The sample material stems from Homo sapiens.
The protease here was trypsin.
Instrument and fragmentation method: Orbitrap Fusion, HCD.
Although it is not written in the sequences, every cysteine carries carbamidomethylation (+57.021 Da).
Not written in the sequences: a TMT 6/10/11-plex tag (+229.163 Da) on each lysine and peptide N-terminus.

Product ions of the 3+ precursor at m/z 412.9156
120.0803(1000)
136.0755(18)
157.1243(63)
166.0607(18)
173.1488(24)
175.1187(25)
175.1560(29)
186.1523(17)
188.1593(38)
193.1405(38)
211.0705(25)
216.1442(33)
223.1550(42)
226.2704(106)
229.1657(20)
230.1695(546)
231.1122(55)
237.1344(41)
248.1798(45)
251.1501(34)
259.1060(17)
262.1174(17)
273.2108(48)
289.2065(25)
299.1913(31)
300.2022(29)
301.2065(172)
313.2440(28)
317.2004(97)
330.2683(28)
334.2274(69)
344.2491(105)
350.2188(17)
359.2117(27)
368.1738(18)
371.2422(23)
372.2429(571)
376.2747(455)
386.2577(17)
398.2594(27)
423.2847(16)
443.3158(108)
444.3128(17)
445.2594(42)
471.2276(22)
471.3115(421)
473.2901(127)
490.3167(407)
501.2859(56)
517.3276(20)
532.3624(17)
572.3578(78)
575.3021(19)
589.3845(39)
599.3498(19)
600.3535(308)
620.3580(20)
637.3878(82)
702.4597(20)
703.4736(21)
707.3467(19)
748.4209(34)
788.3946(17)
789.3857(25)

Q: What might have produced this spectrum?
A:
- AAVEFNK (0.98)

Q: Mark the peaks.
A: y1 at 376.2747 | y2 at 490.3167 | y3 at 637.3878 | b1 at 301.2065 | b2 at 372.2429 | b3 at 471.3115 | b4 at 600.3535 | y2-17 at 473.2901 | y3-17 at 620.3580 | y4-18 at 748.4209 | a1 at 273.2108 | a2 at 344.2491 | a3 at 443.3158 | a4 at 572.3578 | internal FN at 262.1174 | Imm-F at 120.0803 | cleaved tag at 230.1695

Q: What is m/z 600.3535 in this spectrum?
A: m/z 600.3535 represents b4, namely the first 4 residues (AAVE), charge 1+.